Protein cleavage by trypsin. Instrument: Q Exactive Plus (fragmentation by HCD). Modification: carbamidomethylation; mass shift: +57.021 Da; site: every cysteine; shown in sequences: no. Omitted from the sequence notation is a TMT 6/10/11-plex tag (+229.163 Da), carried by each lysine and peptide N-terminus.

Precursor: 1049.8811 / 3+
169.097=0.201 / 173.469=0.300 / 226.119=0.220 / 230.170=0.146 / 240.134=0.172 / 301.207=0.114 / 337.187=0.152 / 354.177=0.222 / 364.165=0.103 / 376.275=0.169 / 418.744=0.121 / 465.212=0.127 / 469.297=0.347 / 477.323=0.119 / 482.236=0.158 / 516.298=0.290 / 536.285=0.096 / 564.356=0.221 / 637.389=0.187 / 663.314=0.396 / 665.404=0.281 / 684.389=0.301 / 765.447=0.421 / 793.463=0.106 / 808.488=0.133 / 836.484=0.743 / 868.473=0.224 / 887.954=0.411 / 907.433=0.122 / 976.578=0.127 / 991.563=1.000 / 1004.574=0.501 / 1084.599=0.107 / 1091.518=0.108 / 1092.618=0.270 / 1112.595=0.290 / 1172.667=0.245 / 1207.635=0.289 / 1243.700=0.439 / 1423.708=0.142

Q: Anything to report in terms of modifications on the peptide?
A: Yes. Reportable: deamidation on N19.

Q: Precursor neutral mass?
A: From (m/z − 1.00728) × 3 we get 3146.621 Da.

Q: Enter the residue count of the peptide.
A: 27 residues in total.

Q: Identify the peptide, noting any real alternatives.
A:
#1 APAPAQAPAPAAPQQQSEN[Deamidated]TPTQTSTK: confident

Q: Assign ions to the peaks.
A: int PA at 169.097, int PQ at 226.119, intact tag at 230.170, int APA at 240.134, b1 at 301.207, int PAPA at 337.187, int PQQ at 354.177, y1 at 376.275, b3 at 469.297, y2 at 477.323, int PQQQ at 482.236, int PAPAQA at 536.285, y3 at 564.356, b5 at 637.389, y4 at 665.404, b6 at 765.447, y5 at 793.463, a7 at 808.488, b7 at 836.484, a9 at 976.578, y7 at 991.563, b9 at 1004.574, b10-17 at 1084.599, y8 at 1092.618, b11 at 1172.667, y9 at 1207.635, b12 at 1243.700, y11 at 1423.708

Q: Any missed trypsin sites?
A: Missed cleavages: none.

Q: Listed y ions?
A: y1, y2, y3, y4, y5, y7, y8, y9 and y11.

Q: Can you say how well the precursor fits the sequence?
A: With a calculated m/z of 1049.8823, the error comes to -1.1 ppm.